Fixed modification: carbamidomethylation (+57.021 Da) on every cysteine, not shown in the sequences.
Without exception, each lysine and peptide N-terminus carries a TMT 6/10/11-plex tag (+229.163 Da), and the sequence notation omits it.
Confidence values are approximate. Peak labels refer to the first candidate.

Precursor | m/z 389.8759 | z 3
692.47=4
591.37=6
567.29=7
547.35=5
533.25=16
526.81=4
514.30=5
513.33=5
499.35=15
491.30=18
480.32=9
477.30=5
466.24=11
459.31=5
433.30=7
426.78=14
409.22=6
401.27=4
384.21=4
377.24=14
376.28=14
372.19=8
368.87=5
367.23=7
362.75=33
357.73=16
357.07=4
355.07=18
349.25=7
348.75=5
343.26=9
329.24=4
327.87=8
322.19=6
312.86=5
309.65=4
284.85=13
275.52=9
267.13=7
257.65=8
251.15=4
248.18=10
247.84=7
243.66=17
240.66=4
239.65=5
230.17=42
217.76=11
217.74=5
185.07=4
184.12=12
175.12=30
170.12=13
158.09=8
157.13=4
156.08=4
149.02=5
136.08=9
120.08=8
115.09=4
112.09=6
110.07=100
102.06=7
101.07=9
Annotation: Imm-H = 110.07, Imm-R-NH3 = 112.09, Imm-F = 120.08, Imm-Y = 136.08, y1-NH3 = 158.09, y1 = 175.12, cleaved tag = 230.17, b2++ = 257.65, a1 = 349.25, b1 = 377.24, y3 = 409.22, y4 = 466.24, b2 = 514.30, y5 = 567.29
Ranked matches:
* FHSTGAYR [0.99]
Calculated mass: 1166.6035 Da
Precursor error: +2.0 ppm
Matched intensity: 38%
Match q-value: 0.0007
From protein: Probable ATP-dependent RNA helicase DHX35 (Dhx35, A0A0G2JTM6)

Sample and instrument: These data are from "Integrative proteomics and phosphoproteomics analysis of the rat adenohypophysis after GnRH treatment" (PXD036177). The sample under study is from Rattus norvegicus. Sample conditions: material: adenohypophysis; multiplexed conditions: negative control and GnRH (gonadorelin) treated. Proteins were cut into peptides with trypsin. Acquisition details: instrument Q Exactive HF, fragmentation HCD.